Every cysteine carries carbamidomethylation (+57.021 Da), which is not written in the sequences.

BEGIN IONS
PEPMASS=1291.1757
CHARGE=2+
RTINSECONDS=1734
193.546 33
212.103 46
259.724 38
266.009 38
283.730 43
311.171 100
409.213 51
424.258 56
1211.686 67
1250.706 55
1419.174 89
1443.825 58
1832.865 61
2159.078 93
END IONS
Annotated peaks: 212.103 = b2 | 311.171 = b3 | 424.258 = b4
Candidate: NPVLPIDAETLSADEALECVLLAK
Confidence in the match: 0.60
Also possible: none

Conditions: Sample conditions: organism: Helicobacter pylori. Protease: trypsin.